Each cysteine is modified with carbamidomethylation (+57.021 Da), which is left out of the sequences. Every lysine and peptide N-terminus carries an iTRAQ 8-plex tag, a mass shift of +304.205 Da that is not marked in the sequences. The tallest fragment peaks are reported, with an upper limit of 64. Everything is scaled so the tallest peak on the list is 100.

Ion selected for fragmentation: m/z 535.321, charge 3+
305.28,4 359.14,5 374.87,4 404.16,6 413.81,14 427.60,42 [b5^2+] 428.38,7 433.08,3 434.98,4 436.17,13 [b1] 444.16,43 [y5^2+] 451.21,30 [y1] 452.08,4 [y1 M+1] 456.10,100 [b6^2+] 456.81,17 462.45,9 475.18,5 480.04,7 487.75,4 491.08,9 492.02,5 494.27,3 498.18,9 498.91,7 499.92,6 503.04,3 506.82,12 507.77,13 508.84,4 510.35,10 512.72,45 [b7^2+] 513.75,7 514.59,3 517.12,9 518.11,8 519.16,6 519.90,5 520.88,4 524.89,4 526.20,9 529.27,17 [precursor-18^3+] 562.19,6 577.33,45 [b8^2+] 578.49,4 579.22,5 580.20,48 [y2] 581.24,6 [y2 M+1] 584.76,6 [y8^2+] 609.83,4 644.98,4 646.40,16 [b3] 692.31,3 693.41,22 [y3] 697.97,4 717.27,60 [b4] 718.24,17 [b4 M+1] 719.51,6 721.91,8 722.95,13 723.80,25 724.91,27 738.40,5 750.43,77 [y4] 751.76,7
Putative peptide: MPIAHGIEK, firm, 99%
Modified residues: only the fixed ones
Theoretical neutral mass: 1602.9377 Da
Matched intensity: 63%
Protein: Uncharacterized protein YOR289W (YOR289W, Q12012)
Species: Saccharomyces cerevisiae
Measured neutral mass: 1602.941 Da

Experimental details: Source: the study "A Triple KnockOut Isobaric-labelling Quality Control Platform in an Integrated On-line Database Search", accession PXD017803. The sample was obtained from Saccharomyces cerevisiae. Digest: trypsin. Fragmentation: CID. Fragment tolerance: 0.5 m/z.